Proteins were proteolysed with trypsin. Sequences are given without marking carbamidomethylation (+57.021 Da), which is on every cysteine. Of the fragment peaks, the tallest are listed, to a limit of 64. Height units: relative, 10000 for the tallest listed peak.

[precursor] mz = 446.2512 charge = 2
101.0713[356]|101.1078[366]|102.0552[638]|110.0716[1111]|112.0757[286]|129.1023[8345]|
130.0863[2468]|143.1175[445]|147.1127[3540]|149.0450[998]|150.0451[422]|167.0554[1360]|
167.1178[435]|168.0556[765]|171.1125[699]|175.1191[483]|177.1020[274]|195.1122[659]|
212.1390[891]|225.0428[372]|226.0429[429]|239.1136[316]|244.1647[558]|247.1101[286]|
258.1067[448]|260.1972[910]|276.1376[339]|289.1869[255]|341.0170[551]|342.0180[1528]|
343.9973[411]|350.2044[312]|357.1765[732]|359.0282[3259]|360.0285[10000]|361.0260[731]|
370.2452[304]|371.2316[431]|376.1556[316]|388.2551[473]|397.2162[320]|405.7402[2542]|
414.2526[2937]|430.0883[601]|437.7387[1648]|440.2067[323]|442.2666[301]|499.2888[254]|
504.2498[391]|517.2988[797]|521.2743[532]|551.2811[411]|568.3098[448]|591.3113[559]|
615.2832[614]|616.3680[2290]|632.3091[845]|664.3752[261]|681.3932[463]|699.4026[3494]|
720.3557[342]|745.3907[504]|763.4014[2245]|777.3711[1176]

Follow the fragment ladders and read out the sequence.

Precursor: m/z 446.2512; charge: 2+; neutral mass: 890.488 Da.

y-ion ladder, read starting at the C-terminus, from H2O plus a proton (19.018):
y1 147.1127: +128.0949 = K
y2 260.1972: +113.0845 = L/I
y3 388.2551: +128.0579 = Q
y4 517.2988: +129.0437 = E
y5 616.3680: +99.0692 = V
y6 763.4014: +147.0334 = M(+15.99)
Going from the last y ion to the whole peptide (MH+): 128.09 = K

b series, reading in from the N-terminus, initial value a proton (1.007):
b2 276.1376: +275.1303 = a gap that could be F + Q, or K + M(+15.99)
b4 504.2498: +228.1122 = a gap that could be D + L/I, or E + V, or M + P
b5 632.3091: +128.0593 = Q
b6 745.3907: +113.0816 = L/I
Beyond the last b ion, up to the whole peptide (MH+, less water): 128.09 = K

The sequence assigned to this spectrum is KM(+15.99)VEQLK, and its computed mass is 890.490 Da. The ladders do not distinguish L from I.

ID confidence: 99%
Peaks accounted for: 101.0713 Imm-Q, 101.1078 a1, 102.0552 Imm-E, 129.1023 y1-H2O, 130.0863 y1-NH3, 147.1127 y1, 212.1390 b2-CH4SO, 260.1972 y2, 276.1376 b2, 357.1765 internal VEQ, 370.2452 y3-H2O, 371.2316 y3-NH3, 376.1556 internal M(+15.99)VE, 388.2551 y3, 414.2526 prec-CH4SO^2, 437.7387 prec-NH3^2, 499.2888 y4-H2O, 504.2498 b4, 517.2988 y4, 568.3098 b5-CH4SO, 615.2832 b5-NH3, 616.3680 y5, 632.3091 b5, 681.3932 b6-CH4SO, 699.4026 y6-CH4SO, 745.3907 b6, 763.4014 y6
Probably co-isolated: LGESTNAAK (2+), giving 171.1125 b2, 289.1869 y3, 591.3113 y6, 720.3557 y7, 777.3711 y8